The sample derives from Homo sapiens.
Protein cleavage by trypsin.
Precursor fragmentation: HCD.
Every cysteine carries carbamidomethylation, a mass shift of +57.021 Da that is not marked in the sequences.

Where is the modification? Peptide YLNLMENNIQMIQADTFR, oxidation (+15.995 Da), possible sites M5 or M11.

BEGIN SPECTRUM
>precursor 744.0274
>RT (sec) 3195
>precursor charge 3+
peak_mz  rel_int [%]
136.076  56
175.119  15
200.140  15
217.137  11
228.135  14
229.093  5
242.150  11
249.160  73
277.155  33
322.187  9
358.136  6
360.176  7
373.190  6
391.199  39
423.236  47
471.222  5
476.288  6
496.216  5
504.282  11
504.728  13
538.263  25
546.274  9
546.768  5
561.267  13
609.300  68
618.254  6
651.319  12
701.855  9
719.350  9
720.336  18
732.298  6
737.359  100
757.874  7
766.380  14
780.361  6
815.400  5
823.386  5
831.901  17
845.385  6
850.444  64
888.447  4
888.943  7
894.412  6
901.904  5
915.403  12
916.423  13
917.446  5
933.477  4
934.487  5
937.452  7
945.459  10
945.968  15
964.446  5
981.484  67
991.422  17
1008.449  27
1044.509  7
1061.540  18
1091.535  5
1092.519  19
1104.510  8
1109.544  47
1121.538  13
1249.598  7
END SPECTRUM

For y8 at 981.484, b8 at 1008.449 and y9 at 1109.544, M5 gives a match and placement on M11 gives none. With the modification at M5, the peptide reads YLNLM[+15.9949]ENNIQMIQADTFR.

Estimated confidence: confident
Peak assignments: {"imm. Y": 136.076, "y1": 175.119, "int. LN-CO": 200.140, "int. LN": 228.135, "int. NN": 229.093, "int. IQ": 242.150, "a2": 249.160, "b2": 277.155, "y2": 322.187, "int. ENN": 358.136, "y6-H2O++": 360.176, "b3-H2O": 373.190, "b3": 391.199, "y3": 423.236, "int. ENNI": 471.222, "a4": 476.288, "b4": 504.282, "y4": 538.263, "y9-H2O++": 546.274, "y5": 609.300, "b5": 651.319, "y6-H2O": 719.350, "y6-NH3": 720.336, "y6": 737.359, "b6": 780.361, "y7": 850.444, "b7": 894.412, "y8": 981.484, "b8-NH3": 991.422, "b8": 1008.449, "y9-H2O": 1091.535, "y9-NH3": 1092.519, "b9-NH3": 1104.510, "y9": 1109.544, "b9": 1121.538, "b10": 1249.598}